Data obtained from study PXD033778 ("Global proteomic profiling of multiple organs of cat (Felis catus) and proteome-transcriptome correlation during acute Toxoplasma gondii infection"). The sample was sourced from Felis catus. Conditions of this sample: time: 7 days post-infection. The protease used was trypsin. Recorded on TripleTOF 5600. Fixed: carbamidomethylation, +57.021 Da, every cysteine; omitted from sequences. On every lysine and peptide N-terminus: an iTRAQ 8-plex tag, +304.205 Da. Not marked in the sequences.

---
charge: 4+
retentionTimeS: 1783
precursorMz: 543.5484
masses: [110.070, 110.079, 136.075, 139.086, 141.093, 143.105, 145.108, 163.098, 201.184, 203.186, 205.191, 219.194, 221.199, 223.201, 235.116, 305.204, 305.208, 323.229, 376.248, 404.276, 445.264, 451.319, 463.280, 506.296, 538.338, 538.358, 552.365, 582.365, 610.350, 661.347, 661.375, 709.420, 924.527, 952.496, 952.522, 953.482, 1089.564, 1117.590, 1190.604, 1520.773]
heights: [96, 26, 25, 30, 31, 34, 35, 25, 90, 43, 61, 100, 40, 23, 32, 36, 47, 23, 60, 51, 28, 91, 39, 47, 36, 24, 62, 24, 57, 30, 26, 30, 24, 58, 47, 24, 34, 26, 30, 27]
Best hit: ASFVNEHTICGVTK (very high)
Modifications: only the fixed ones | Monoisotopic mass: 2170.1666 Da | Mass error: -1.0 ppm | Share of listed intensity explained: 38% | Bonds covered: 10 of 13 | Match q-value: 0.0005 | Neutral mass: 2170.164 Da
Explained peaks:
110.070: H immonium
376.248: b1+
445.264: b2-H2O+
451.319: y1+
463.280: b2+
552.365: y2+
582.365: a3+
610.350: b3+
709.420: b4+
952.496: b6+
1089.564: b7+
1190.604: b8+
1520.773: b11+